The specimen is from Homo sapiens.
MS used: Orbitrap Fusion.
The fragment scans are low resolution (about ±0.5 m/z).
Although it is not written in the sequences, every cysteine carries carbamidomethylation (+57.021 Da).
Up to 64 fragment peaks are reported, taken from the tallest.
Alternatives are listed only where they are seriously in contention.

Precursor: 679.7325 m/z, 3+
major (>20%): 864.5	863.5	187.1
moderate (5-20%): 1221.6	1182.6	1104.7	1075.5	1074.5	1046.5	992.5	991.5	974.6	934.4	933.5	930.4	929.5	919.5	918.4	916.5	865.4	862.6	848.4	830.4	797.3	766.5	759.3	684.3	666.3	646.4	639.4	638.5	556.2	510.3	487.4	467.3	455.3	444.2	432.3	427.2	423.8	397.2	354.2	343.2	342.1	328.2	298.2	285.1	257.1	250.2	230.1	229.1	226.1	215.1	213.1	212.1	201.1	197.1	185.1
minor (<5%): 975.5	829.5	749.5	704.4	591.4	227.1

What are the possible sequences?
LK[Label:13C(6)15N(2)]PEDITQIQPQQLVLR[Label:13C(6)15N(4)] 0.99

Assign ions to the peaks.
y1+ 185.1
b2+ 250.2
y2+ 298.2
y3+ 397.2
y7++ 432.3
b8++ 467.3
y4+ 510.3
b5+ 591.4
y5+ 638.5
y5+ isotope 639.4
b6+ 704.4
y6-NH3+ 749.5
y6+ 766.5
y7+ 863.5
y7+ isotope 864.5
b8-NH3+ 916.5
b16-H2O++ or b16-NH3++ 918.4
b8+ 933.5
b8+ isotope 934.4
y8-NH3+ 974.6
y8-NH3+ isotope 975.5
y8+ 991.5
y8+ isotope 992.5
b9+ 1046.5
y9+ 1104.7